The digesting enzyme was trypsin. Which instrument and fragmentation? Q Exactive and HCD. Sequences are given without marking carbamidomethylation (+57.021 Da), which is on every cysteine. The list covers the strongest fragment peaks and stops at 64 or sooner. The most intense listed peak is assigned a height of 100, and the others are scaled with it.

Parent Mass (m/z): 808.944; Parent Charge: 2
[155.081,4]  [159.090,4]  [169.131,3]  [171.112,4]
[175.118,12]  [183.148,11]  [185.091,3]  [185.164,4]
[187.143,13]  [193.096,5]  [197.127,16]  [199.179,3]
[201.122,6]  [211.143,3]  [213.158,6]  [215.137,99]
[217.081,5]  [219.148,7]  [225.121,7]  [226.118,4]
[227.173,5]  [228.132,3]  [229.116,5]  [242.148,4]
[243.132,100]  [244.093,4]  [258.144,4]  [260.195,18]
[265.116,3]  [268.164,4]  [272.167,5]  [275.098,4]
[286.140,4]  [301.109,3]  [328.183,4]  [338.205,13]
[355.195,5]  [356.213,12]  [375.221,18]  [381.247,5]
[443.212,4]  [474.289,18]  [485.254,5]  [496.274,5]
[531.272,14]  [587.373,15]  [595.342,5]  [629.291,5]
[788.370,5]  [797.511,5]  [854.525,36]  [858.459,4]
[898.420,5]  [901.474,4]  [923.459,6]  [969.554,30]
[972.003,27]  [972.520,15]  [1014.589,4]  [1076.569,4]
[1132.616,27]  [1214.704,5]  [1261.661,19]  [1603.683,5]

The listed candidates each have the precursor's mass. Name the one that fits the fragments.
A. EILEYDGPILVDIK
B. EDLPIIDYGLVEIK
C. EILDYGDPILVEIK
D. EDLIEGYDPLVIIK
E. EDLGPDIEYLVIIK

A, i.e. EILEYDGPILVDIK. b and y ions matched: 12 for A, 1 for B, 4 for C, 2 for D and 1 for E.

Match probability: 0.99
Explained peaks: 155.08 [int. GP]; 183.15 [int. PI-CO]; 185.16 [int. LV-CO]; 199.18 [int. IL-CO]; 201.12 [int. DI-CO]; 211.14 [int. PI]; 213.16 [int. LV]; 215.14 [a2]; 225.12 [b2-H2O]; 227.17 [int. IL]; 229.12 [int. DI]; 243.13 [b2]; 260.20 [y2]; 268.16 [int. GPI]; 328.18 [int. LVD]; 338.21 [b3-H2O]; 356.21 [b3]; 375.22 [y3]; 381.25 [int. GPIL]; 474.29 [y4]; 485.25 [b4]; 587.37 [y5]; 797.51 [y7]; 854.53 [y8]; 969.55 [y9]; 1132.62 [y10]; 1261.66 [y11]